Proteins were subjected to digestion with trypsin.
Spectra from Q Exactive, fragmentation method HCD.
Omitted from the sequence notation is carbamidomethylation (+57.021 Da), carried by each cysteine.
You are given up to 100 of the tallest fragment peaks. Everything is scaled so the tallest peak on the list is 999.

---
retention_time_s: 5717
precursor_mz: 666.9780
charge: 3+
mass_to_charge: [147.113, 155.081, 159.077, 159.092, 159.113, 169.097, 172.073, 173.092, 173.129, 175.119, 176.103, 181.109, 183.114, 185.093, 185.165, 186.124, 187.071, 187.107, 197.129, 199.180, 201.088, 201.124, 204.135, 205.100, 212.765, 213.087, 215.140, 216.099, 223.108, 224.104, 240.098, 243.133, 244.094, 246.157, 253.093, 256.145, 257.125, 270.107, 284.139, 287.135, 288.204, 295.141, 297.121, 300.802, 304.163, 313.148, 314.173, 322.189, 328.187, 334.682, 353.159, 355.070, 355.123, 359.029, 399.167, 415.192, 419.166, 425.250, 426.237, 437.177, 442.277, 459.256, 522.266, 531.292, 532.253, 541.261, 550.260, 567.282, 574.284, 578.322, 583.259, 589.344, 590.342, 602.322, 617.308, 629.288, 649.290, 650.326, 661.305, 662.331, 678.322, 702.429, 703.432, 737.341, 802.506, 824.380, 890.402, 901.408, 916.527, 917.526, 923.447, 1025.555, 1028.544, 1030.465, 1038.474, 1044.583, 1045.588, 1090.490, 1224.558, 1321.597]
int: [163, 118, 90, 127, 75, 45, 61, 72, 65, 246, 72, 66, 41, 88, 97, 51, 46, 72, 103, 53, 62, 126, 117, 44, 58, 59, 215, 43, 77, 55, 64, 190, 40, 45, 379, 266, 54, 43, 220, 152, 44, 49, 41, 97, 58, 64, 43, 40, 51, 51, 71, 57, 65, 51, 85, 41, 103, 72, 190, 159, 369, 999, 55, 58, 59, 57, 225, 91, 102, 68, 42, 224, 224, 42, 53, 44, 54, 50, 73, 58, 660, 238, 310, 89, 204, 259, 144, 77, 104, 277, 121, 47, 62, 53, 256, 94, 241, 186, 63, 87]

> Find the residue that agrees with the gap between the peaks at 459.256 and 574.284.
Delta = 115.028; match: aspartate (D) (residue mass 115.027).

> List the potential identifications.
HDPSLQPWS[Formyl]VSYDPGSAK (fairly high, 90%)

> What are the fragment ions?
| m/z | ion |
|---|---|
| 147.113 | y1 |
| 459.256 | y5 |
| 574.284 | y6 |
| 737.341 | y7 |
| 824.380 | y8 |
| 923.447 | y9 |
| 1038.474 | y10 |
| 1224.558 | y11 |
| 1321.597 | y12 |
| 661.305 | y12++ |
| 253.093 | b2 |
| 437.177 | b4 |
| 550.260 | b5 |
| 678.322 | b6 |
| 201.124 | y2-NH3 |
| 173.092 | y4-NH3++ |
| 419.166 | b4-H2O |
| 532.253 | b5-H2O |
| 522.266 | a5 |
| 650.326 | a6 |
| 216.099 | int. GSA |
| 270.107 | int. DPG |
| 313.148 | int. PGSA |
| 399.167 | int. PWS[Formyl] |
| 426.237 | int. PSLQ |
| 159.092 | Imm-W |

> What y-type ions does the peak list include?
y1, y5, y6, y7, y8, y9, y10, y11 and y12.

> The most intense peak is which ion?
You are looking at y5 at m/z 459.256, which corresponds to the last 5 residues (PGSAK), charge 1+.

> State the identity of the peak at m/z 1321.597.
The signal at m/z 1321.597 is annotated y12: the last 12 residues (PWSVSYDPGSAK), charge 1+.

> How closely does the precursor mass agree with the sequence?
The computed m/z is 666.9779; the error is therefore +0.1 ppm.